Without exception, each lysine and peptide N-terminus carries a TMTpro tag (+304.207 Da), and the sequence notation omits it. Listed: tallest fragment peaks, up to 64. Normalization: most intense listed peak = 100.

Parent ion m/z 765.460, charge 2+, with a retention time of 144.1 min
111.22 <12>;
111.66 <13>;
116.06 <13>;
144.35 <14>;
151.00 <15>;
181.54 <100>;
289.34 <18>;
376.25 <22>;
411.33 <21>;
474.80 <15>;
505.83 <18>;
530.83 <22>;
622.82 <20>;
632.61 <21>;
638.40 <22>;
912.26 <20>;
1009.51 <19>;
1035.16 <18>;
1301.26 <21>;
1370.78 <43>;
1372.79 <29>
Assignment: AIFQQPPLGVR
Confidence: 60%
Could also be: something else, probability 40%
Measured neutral mass: 1528.905 Da
Assignments:
b(1): 376.25
y(6): 638.40

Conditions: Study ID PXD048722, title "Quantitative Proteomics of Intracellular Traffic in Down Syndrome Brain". The sample analysed here came from Mus musculus. Conditions of this sample: strain: Ts65Dn x B6C3F1 offspring; material: cerebral cortex synaptic fraction; extract: Triton-insoluble synaptic fraction. enzyme=trypsin. Instrument: Orbitrap Fusion.